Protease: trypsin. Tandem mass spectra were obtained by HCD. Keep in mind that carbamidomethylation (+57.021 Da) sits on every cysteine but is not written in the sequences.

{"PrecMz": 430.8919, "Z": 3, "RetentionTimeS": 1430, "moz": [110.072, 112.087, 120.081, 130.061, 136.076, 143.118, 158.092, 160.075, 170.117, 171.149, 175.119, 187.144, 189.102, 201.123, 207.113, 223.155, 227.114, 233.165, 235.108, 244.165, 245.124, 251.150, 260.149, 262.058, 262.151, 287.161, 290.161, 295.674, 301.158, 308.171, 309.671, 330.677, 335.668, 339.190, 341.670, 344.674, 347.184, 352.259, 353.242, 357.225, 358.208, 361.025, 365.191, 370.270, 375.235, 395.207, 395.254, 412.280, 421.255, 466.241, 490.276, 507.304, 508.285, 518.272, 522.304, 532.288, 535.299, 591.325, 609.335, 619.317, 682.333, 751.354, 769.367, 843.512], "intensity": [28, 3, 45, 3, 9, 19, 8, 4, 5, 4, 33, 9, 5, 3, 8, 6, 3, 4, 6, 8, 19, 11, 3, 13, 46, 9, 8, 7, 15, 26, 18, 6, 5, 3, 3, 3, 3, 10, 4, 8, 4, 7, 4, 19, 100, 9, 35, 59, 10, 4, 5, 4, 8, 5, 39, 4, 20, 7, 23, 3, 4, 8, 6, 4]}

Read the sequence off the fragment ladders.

The precursor appears at m/z 430.8919 with charge 3+; its neutral mass is 1289.654 Da.

y-ion ladder, read starting at the C-terminus, from H2O plus a proton (19.018):
y1 175.119: +156.101 = R
y2 262.151: +87.032 = S
y3 375.235: +113.084 = L/I
y4 522.304: +147.069 = F
y5 609.335: +87.031 = S
From the last y ion to the intact peptide (MH+): 681.33 = a stretch of undetermined residues

From the N-terminus, the b series, with one proton (1.007) as its origin:
b? 308.171: +307.164 = a stretch of undetermined residues
b? 421.255: +113.084 = L/I
b? 535.299: +114.044 = N
b? 682.333: +147.034 = M(+15.99)
b? 769.367: +87.034 = S

From these steps alone: [307.164]LNM[Oxidation]SFLSR. L = Leu or Ile.

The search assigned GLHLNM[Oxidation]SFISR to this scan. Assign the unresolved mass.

- GLH: calculated 307.164, observed 307.164
The whole peptide comes to 1289.655 Da, against 1289.654 measured.

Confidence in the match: 99%
Fragment assignments: 110.072 -> imm(H), 112.087 -> imm(R-NH3), 120.081 -> imm(F), 143.118 -> a2, 158.092 -> y1-NH3, 175.119 -> y1, 201.123 -> int. IS, 207.113 -> int. SF-CO, 223.155 -> int. LH-CO, 235.108 -> int. SF, 245.124 -> y2-NH3, 251.150 -> int. LH, 262.151 -> y2, 290.161 -> b3-H2O, 308.171 -> b3, 341.670 -> b6++, 357.225 -> y3-H2O, 358.208 -> y3-NH3, 365.191 -> int. HLN, 375.235 -> y3, 421.255 -> b4, 507.304 -> a5, 518.272 -> b5-NH3, 522.304 -> y4, 535.299 -> b5, 591.325 -> y5-H2O, 609.335 -> y5, 682.333 -> b6, 751.354 -> b7-H2O, 769.367 -> b7